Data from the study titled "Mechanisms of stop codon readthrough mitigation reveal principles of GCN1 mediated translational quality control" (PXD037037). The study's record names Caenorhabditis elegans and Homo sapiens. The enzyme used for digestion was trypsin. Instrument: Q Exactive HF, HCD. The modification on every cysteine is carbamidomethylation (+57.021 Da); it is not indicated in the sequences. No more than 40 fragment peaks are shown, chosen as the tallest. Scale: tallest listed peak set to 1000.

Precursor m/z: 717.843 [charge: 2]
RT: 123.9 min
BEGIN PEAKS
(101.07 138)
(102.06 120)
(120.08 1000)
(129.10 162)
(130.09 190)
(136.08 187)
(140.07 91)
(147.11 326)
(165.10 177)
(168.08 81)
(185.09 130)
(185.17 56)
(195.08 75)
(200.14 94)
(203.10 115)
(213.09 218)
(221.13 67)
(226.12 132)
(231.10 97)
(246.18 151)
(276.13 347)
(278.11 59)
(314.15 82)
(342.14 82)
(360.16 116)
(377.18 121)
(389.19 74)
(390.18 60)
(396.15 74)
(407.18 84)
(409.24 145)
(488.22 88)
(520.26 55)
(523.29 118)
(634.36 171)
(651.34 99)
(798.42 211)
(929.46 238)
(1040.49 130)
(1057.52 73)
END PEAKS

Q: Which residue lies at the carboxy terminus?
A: Lysine, written K.

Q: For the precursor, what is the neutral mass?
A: 1433.671 Da, calculated as (m/z − 1.00728) × 2.

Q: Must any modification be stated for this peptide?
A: No.

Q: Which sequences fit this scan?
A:
1. ETFQMFQNYVK | 99%

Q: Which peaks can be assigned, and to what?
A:
101.07	Imm-Q
102.06	a1
120.08	Imm-F
129.10	y1-H2O
130.09	y1-NH3
136.08	Imm-Y
147.11	y1
203.10	a2
213.09	b2-H2O
231.10	b2
246.18	y2
276.13	internal FQ
278.11	internal NY
360.16	b3-H2O
377.18	internal TFQ
407.18	internal FQM
409.24	y3
488.22	b4-H2O
523.29	y4
651.34	y5
798.42	y6
929.46	y7
1040.49	y8-NH3
1057.52	y8

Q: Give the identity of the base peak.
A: The peak at m/z 120.08 is Imm-F: the immonium ion of phenylalanine.

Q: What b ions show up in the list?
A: b2.

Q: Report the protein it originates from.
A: Carboxypeptidase (ctsa-4.2, O76725, Caenorhabditis elegans), residues 463 to 473.

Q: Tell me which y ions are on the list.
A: y1, y2, y3, y4, y5, y6, y7 and y8.